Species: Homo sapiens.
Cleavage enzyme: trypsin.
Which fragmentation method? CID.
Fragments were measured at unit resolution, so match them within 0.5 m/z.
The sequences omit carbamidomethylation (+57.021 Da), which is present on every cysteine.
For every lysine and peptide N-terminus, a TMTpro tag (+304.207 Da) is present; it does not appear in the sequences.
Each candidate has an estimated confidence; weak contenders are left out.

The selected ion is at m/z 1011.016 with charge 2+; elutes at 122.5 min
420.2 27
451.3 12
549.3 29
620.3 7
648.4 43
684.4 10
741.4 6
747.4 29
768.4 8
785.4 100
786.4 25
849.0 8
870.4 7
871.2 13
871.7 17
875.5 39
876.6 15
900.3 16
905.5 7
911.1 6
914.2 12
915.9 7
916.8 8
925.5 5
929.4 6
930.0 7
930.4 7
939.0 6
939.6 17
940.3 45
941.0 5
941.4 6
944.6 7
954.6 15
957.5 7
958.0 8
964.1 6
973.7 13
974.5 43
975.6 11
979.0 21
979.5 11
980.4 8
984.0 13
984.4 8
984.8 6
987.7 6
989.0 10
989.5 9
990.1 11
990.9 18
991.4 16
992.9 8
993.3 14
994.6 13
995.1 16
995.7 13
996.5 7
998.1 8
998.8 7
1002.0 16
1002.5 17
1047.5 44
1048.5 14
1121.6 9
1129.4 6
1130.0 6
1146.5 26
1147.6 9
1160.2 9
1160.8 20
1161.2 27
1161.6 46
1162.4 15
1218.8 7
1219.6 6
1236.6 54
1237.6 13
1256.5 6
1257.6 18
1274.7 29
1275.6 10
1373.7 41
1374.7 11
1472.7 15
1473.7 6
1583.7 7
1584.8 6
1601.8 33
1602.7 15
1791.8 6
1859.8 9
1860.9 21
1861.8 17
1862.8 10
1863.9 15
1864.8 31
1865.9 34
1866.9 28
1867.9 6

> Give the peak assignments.
785.4	y6
1236.6	b8
1047.5	y8
648.4	b3
974.5	b6
1373.7	y11
875.5	b5
1601.8	y13
1274.7	y10
549.3	b2
747.4	b4
420.2	b1
1146.5	y9
786.4	y6 13C
1257.6	y10-NH3
900.3	y7
1002.0	precursor-H2O^2+
1472.7	y12
1602.7	y13 13C
876.6	b5 13C
1048.5	y8 13C
1237.6	b8 13C
1374.7	y11 13C
975.6	b6 13C
1275.6	y10 13C
684.4	y5
1121.6	b7
1147.6	y9 13C
768.4	y6-NH3
620.3	a3
957.5	b6-NH3
1583.7	y13-H2O
1473.7	y12 13C
1256.5	y10-H2O

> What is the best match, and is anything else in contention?
#1 DEVVQVFDTSQFFR - 99%

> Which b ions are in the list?
b1, b2, b3, b4, b5, b6, b7 and b8.

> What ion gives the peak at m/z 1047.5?
m/z 1047.5 is assigned as y8, that is, the last 8 residues (FDTSQFFR), charge 1+.